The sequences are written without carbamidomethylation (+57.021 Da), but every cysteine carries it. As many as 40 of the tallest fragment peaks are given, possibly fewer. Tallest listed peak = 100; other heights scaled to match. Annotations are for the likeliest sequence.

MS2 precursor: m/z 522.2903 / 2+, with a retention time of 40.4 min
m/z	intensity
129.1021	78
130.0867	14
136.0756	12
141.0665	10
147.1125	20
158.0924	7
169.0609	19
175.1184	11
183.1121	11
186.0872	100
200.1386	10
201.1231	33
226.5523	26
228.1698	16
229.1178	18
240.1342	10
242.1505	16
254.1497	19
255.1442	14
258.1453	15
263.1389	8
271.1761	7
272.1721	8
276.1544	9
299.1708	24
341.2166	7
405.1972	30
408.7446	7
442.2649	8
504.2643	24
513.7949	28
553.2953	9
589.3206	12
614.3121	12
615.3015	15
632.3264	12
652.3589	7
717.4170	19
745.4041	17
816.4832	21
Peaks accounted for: 405.1972 (y3+), 504.2643 (y4+), 632.3264 (y5+), 745.4041 (y6+), 186.0872 (b2+), 299.1708 (b3+), 614.3121 (y5-H2O+), 615.3015 (y5-NH3+), 169.0609 (b2-NH3+), 158.0924 (a2+), 271.1761 (a3+), 341.2166 (int. NIL)
Putative peptide: ANILQVKEE
Estimated confidence: near certain, 98%
PTMs: none
Formula: C45H78N12O16
Monoisotopic mass: 1042.5659 Da
Error: +0.2 ppm
Backbone bonds with an ion: 5 of 8
Protein: ABC-type dipeptide/oligopeptide/nickel transport system, permease component (Ferpe_0612, H9UB49)
Location: 189-197
Observed mass: 1042.566 Da
Cleavage: one end was not made by the enzyme

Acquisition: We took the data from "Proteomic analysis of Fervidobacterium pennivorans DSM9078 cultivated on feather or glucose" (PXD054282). organism=Fervidobacterium pennivorans DSM 9078. Conditions of this sample: strain: DSM 9078; genome: CP003260. Proteins were cut into peptides with trypsin. Note that the instrument was Orbitrap Exploris 480.